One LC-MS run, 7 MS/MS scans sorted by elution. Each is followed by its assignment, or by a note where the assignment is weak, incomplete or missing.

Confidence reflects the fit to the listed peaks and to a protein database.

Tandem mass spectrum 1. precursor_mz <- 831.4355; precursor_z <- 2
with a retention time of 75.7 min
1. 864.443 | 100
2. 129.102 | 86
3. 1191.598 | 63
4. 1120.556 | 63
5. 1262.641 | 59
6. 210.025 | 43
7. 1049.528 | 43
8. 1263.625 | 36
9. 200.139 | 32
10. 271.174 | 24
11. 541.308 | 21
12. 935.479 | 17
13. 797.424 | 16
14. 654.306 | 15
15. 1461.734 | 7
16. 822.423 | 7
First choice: not identified

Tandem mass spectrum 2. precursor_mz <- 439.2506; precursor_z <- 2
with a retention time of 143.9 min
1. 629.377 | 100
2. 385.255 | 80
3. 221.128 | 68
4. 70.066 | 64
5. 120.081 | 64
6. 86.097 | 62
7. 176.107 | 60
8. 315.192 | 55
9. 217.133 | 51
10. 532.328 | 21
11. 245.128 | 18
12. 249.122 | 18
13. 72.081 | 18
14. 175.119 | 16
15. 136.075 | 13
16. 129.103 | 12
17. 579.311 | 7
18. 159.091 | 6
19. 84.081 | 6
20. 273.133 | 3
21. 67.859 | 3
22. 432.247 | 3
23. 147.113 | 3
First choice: FTPFPLR
P(correct): 0.75
Competing matches: none in contention
Peak identities:
immonium P: 70.066
immonium L/I: 86.097
immonium F: 120.081
y1+: 175.119
internal PF-CO: 217.133
a2+: 221.128
internal PF: 245.128
b2+: 249.122
y5++: 315.192
y3+: 385.255
y4+: 532.328
y5+: 629.377

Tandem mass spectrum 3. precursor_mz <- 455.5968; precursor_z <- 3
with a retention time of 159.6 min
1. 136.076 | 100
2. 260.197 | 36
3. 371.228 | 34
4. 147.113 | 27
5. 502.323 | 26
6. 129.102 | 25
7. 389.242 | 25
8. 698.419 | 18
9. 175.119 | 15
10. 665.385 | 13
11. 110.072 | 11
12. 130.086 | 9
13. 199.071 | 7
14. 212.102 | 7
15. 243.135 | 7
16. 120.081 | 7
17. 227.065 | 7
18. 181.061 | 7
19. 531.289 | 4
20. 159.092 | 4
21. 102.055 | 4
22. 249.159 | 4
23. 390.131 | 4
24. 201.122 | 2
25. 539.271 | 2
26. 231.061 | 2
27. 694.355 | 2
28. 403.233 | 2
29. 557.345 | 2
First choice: none found

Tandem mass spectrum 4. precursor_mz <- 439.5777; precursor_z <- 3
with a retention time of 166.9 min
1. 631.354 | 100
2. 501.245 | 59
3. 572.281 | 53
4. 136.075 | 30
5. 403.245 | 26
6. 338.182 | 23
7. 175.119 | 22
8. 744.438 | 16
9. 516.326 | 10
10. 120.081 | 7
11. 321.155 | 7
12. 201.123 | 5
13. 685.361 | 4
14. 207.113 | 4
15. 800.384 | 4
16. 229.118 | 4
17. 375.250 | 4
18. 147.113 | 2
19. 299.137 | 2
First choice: RFVLDLAYYR with an M+1 precursor
P(correct): 0.90
Competing matches: none in contention
Peak identities:
immonium F: 120.081
immonium Y: 136.075
y1+: 175.119
internal LD-CO: 201.123
internal LD: 229.118
y2-NH3+: 321.155
y2+: 338.182
a3+: 375.250
b3+: 403.245
y3+: 501.245
b4+: 516.326
y4+: 572.281
b5+: 631.354
y5+: 685.361
b6+: 744.438
y6+: 800.384

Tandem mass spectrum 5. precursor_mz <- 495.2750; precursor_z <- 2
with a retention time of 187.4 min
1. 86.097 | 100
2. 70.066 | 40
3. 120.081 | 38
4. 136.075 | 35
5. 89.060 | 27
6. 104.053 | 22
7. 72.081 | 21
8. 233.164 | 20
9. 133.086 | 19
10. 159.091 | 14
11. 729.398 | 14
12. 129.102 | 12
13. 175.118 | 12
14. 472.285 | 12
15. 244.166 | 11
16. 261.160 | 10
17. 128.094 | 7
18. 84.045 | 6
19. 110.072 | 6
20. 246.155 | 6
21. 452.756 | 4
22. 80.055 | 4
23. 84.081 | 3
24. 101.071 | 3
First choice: LFLPTGDAR
P(correct): 0.30
Competing matches: none in contention
Peak identities:
immonium P: 70.066
immonium L/I: 86.097
immonium F: 120.081
y1+: 175.118
a2+: 233.164
y2+: 246.155
b2+: 261.160
y7+: 729.398

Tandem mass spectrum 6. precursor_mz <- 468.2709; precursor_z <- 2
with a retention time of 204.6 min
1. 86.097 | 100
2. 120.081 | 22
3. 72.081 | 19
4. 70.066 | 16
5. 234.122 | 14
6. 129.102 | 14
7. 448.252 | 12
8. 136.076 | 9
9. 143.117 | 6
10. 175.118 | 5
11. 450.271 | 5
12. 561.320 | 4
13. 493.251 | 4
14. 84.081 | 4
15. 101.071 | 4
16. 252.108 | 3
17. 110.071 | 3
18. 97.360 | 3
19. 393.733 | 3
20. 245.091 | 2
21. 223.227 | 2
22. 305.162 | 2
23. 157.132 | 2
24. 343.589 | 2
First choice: none found

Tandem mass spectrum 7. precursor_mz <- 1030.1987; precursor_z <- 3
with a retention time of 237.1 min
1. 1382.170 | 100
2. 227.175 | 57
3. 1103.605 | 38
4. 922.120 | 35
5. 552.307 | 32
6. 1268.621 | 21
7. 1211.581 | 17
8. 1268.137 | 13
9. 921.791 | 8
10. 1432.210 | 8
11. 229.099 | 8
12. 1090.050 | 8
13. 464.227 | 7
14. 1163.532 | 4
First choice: ILVPMINEAIFVRQEGLASAEDIDTGMR
P(correct): 0.60
Competing matches: none in contention
Peak identities:
b2+: 227.175
internal PM: 229.099
y4+: 464.227
y25+++: 921.791
y20++: 1090.050
y22++: 1211.581
y23++: 1268.137
y25++: 1382.170

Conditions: organism=Pseudomonas putida KT2440. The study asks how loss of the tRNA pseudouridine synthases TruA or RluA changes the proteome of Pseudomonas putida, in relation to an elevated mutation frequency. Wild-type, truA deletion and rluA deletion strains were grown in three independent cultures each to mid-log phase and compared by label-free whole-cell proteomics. Experimental condition: strain: PaW85 (KT2440 isogenic); material: whole cells; genotype: wild type; medium: M9 glucose + casamino acids; time: mid-log phase. Digestion of the proteins employed trypsin. Spectra were acquired on LTQ Orbitrap XL.